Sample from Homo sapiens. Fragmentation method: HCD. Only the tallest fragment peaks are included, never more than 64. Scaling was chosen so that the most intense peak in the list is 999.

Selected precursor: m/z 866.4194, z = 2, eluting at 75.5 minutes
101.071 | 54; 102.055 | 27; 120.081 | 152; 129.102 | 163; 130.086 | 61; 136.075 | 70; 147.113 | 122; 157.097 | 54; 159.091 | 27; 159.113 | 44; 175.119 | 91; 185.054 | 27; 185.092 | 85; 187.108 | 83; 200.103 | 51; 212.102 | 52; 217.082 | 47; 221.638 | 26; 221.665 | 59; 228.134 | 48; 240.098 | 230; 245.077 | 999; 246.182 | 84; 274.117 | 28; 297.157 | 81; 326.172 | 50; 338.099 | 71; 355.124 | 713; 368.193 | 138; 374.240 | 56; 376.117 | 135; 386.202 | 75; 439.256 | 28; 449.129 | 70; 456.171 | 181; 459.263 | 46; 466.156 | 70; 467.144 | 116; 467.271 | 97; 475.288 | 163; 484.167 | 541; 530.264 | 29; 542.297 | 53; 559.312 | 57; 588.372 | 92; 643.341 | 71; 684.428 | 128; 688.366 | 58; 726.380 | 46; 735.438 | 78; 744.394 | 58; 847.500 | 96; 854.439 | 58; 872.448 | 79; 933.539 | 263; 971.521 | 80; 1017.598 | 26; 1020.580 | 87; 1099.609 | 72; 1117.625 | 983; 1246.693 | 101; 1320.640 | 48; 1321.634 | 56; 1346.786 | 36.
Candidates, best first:
1) (pyro)-QQDEMPSPTFLTQVK, secure
Molecular formula: C76H118N18O26S
Calculated mass: 1730.8185 Da
Intensity explained: 77%
Protein: Apolipoprotein C-II (APOC2, P02655)
Neutral mass: 1730.824 Da
Order taken from the database: Q1-Q2, P8-T9
Explained peaks: 147.113: y_1 +K; 246.182: y_2 +V; 374.240: y_3 +Q; 475.288: y_4 +T; 588.372: y_5 +L; 735.438: y_6 +F; 933.539: y_8 +PT; 467.271: y_8^2; 1020.580: y_9 +S; 1117.625: y_10 +P; 559.312: y_10^2; 240.098: b_2 +(pyro)-QQ; 355.124: b_3 +D; 484.167: b_4 +E; 129.102: y_1-H2O; 130.086: y_1-NH3; 1099.609: y_10-H2O; 338.099: b_3-NH3; 466.156: b_4-H2O; 467.144: b_4-NH3; 212.102: a_2; 456.171: a_4; 157.097: PS-CO internal; 185.092: PS internal; 217.082: DE-CO internal; 228.134: QV internal; 245.077: DE internal; 376.117: DEM internal; 459.263: PTFL internal; 530.264: PSPTF internal; 643.341: PSPTFL internal; 688.366: PTFLTQ internal; 101.071: immonium Q; 102.055: immonium E; 120.081: immonium F